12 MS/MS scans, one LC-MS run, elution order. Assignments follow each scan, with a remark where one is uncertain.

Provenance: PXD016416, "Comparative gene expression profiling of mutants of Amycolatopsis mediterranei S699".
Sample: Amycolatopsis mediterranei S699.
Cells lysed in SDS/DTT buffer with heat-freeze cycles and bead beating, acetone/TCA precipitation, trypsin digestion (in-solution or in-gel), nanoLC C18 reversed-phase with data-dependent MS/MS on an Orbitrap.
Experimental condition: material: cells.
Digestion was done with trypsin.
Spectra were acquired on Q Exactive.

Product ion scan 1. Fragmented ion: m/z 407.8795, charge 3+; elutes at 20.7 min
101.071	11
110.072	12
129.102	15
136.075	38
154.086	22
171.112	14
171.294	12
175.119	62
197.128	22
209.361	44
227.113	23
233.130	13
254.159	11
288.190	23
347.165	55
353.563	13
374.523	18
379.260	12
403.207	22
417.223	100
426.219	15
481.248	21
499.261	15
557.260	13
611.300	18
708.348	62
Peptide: RPYPPGQH[+57.0215]GR, favoured
Interpreted peaks: b3 (417.223); y6 (708.348); y1 (175.119); imm(Y) (136.075); y7++ (403.207); y5 (611.300); y3 (426.219); imm(H) (110.072); b2 (254.159); imm(Q) (101.071)

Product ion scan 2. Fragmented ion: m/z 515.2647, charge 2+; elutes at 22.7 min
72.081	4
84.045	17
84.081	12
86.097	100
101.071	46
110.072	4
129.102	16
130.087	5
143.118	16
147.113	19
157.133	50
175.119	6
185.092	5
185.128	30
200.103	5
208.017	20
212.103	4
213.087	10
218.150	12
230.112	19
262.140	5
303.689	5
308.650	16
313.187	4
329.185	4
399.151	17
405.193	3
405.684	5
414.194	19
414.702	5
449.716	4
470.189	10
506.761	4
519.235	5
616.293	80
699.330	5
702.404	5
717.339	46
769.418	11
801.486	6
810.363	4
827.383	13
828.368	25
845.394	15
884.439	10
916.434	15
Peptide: LAQTPD[+57.0215]EAK, uncertain; LAQTPDE[+57.0215]AK, outside chance
Interpreted peaks for the leading candidate: imm(L/I) (86.097); y5 (616.293); a2 (157.133); imm(Q) (101.071); y6 (717.339); b2 (185.128); y7-NH3 (828.368); QT internal (230.112); y7-H2O++ (414.194); y1 (147.113); imm(E-H2O) (84.045); PD[+57.0215]E internal (399.151); y1-H2O (129.102); y5++ (308.650); y8 (916.434); y7 (845.394); y7-H2O (827.383); imm(K-NH3) (84.081); y2 (218.150); PD[+57.0215]EA internal (470.189); y1-NH3 (130.087); AQ internal (200.103); y4 (519.235); y6-H2O (699.330); y8-H2O++ (449.716); b3 (313.187); QT-H2O internal (212.103); y3-H2O (329.185)

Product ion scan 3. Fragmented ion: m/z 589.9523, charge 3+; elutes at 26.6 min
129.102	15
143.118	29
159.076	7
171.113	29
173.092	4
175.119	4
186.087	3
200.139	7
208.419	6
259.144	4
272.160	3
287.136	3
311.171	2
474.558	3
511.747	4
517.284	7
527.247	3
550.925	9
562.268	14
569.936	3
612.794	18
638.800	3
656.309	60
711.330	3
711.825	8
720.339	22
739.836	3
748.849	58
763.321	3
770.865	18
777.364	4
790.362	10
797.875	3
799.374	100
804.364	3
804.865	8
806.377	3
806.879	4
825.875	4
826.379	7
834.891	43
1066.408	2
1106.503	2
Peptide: VATGQSTTTSTTDRE[+57.0215]R, favoured
Interpreted peaks: y14++ (799.374); y11++ (656.309); y13++ (748.849); y15++ (834.891); a2 (143.118); b2 (171.113); y12++ (720.339); y10++ (612.794); y9++ (562.268); y14-H2O++ (790.362); y12-NH3++ (711.825); TG internal (159.076); y3 (517.284); y15-NH3++ (826.379); y8++ (511.747); y1 (175.119); AT internal (173.092); y3++ (259.144); GQ internal (186.087); TGQ internal (287.136); b6-NH3 (527.247); b3 (272.160); y12-H2O++ (711.330); b4-H2O (311.171); y9-NH3 (1106.503)

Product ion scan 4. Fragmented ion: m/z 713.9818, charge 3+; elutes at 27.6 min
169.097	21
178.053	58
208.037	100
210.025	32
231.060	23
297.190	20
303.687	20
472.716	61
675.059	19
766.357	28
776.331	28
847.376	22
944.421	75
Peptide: DDEPAKPAEGDAPAAD[+57.0215]ADAEK, outside chance; DDEPAKPAEGDAPAADAD[+57.0215]AEK, outside chance; DDEPAKPAEGDAPAADADAE[+57.0215]K, outside chance
Interpreted peaks for the leading candidate: y9 (944.421); y9++ (472.716); y7 (776.331); b2 (231.060); y8 (847.376); PA internal (169.097); PAK internal (297.190)

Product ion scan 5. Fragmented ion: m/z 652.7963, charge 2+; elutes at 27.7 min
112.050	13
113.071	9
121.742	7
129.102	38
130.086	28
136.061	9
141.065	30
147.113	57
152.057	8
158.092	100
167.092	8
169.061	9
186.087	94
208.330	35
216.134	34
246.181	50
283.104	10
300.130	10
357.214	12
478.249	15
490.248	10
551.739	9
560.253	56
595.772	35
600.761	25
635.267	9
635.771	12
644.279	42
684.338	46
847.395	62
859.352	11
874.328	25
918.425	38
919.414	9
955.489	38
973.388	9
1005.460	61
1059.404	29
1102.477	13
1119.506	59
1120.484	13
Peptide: NANSAYH[+57.0215]DEVK, favoured
Interpreted peaks: a2 (158.092); b2 (186.087); y6 (847.395); y8 (1005.460); y9 (1119.506); y1 (147.113); y9++ (560.253); y2 (246.181); y5 (684.338); precursor-NH3++ (644.279); y1-H2O (129.102); y7 (918.425); y10++ (595.772); b9 (1059.404); y1-NH3 (130.086); y9-NH3 (1102.477); y3-H2O (357.214); b3-NH3 (283.104); y4 (490.248); b3 (300.130); b2-NH3 (169.061); y9-NH3++ (551.739)

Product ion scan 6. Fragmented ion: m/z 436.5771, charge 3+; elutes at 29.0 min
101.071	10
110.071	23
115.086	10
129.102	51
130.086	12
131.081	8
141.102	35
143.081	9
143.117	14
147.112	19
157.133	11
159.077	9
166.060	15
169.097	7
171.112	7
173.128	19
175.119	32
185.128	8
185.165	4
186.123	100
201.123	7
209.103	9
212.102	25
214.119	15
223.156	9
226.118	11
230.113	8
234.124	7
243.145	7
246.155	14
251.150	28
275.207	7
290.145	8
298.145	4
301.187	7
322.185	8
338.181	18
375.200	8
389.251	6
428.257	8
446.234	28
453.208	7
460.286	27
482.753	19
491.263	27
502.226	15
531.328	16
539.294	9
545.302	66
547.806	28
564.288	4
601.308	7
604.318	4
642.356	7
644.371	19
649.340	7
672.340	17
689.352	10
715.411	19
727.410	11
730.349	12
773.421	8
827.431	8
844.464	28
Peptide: [+57.0215]-GVIHANQAANKK, favoured
Interpreted peaks: a2 (186.123); y1-H2O (129.102); y8 (844.464); y10++ (547.806); y4 (460.286); y9++ (491.263); imm(H) (110.071); y9-NH3++ (482.753); y1 (147.112); y5 (531.328); b2 (214.119); y1-NH3 (130.086); imm(Q) (101.071); y10-NH3++ (539.294); IHA internal (322.185); y8-NH3 (827.431); y7 (773.421); b6 (649.340); y2 (275.207); y6-NH3 (642.356); y3 (389.251)

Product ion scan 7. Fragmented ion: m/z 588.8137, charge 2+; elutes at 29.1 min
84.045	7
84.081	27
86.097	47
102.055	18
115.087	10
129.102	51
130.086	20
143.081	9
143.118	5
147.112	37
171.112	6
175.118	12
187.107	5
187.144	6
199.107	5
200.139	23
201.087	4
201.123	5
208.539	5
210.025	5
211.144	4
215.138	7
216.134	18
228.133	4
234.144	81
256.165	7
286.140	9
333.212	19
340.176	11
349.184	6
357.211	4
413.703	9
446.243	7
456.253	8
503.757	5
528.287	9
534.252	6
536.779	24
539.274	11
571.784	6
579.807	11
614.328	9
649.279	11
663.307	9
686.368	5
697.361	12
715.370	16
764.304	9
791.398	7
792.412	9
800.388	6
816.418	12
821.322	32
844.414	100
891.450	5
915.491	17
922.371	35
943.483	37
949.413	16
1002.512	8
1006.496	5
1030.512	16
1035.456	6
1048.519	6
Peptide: RLE[+57.0215]GTTEVSK, uncertain; [+57.0215]-RLEGTTEVSK, outside chance
Interpreted peaks for the leading candidate: b7 (844.414); y2 (234.144); y1-H2O (129.102); imm(L/I) (86.097); b8 (943.483); y1 (147.112); imm(K-NH3) (84.081); y1-NH3 (130.086); y3 (333.212); y2-H2O (216.134); imm(E) (102.055); a8 (915.491); b9 (1030.512); b6 (715.370); a7 (816.418); b6-H2O (697.361); precursor-H2O++ (579.807); b7-H2O++ (413.703); b5 (614.328); b3 (456.253); y9-H2O (1002.512); imm(E-H2O) (84.045); b6-H2O++ (349.184); VS internal (187.107)

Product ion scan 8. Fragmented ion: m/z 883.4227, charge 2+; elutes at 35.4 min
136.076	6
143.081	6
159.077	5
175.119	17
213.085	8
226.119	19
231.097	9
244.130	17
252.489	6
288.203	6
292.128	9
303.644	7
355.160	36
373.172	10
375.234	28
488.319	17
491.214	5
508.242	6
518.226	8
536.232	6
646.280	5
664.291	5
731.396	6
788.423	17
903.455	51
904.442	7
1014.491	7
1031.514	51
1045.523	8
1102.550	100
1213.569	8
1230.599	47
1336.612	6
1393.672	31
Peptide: AATEYQAQDQD[+57.0215]LSLR, favoured
Interpreted peaks: y9 (1102.550); y8 (1031.514); y7 (903.455); y10 (1230.599); b4-H2O (355.160); y11 (1393.672); y3 (375.234); b3-H2O (226.119); b3 (244.130); y6 (788.423); y4 (488.319); y1 (175.119); b4 (373.172); YQ internal (292.128); TE internal (231.097); y10-NH3 (1213.569); TE-H2O internal (213.085); b5-H2O (518.226); y8-NH3 (1014.491); b2 (143.081); b5 (536.232); a5 (508.242); imm(Y) (136.076); y2 (288.203); b6-H2O (646.280); b6 (664.291)

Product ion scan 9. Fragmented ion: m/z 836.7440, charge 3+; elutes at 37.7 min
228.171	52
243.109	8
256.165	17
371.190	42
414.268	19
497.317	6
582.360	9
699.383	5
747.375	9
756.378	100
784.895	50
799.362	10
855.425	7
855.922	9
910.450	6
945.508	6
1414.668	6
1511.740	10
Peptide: [+57.0215]-VVDWNQPTPPGGEEPEHPAPAVK, uncertain
Interpreted peaks: y15++ (756.378); a2 (228.171); b3 (371.190); y4 (414.268); b2 (256.165); b6 (799.362); y15 (1511.740); y6 (582.360); y15-H2O++ (747.375); y17++ M+1 (855.922); NQ internal (243.109); y17++ (855.425); y18-H2O++ (910.450); y9 (945.508); y14 (1414.668)

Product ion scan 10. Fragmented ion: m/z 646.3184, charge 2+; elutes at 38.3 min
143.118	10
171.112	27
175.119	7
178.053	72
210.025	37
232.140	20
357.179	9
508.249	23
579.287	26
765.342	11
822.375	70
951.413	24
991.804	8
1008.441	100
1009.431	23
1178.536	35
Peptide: IGLGEGE[+57.0215]AFEGR, favoured
Interpreted peaks: y9 (1008.441); y7 (822.375); y11 (1178.536); b2 (171.112); y5 (579.287); y8 (951.413); y4 (508.249); y2 (232.140); y6 (765.342); a2 (143.118); GLGE internal (357.179); y1 (175.119)

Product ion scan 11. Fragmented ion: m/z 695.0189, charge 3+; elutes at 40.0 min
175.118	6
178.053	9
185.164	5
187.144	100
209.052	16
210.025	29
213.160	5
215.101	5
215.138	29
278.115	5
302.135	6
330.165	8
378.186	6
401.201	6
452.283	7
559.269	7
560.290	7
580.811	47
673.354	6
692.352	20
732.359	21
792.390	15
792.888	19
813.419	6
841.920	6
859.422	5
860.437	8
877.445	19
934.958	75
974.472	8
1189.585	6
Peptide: TLDAVAEH[+57.0215]SELKGDQVTGR, outside chance; TLDAVAEHSE[+57.0215]LKGDQVTGR, outside chance
Interpreted peaks for the leading candidate: a2 (187.144); y17++ (934.958); b2 (215.138); y7 (732.359); y12++ (692.352); y14++ M+1 (792.888); y16++ (877.445); y14++ (792.390); b3 (330.165); y1 (175.118); y15++ (841.920); b4 (401.201)

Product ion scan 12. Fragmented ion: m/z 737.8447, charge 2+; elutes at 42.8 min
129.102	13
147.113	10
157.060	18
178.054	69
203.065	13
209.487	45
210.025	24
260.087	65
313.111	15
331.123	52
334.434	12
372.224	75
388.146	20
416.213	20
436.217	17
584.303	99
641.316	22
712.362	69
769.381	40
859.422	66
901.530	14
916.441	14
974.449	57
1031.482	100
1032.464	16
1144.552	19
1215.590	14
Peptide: SD[+57.0215]AGIDFGAPDGPAK, uncertain; [+57.0215]-SDAGIDFGAPDGPAK, outside chance
Interpreted peaks for the leading candidate: y6 (584.303); y4 (372.224); y8 (712.362); y9 (859.422); b2 (260.087); y10 (974.449); b3 (331.123); b4 (388.146); y12 (1144.552); b3-H2O (313.111); y13 (1215.590); y1-H2O (129.102); y1 (147.113)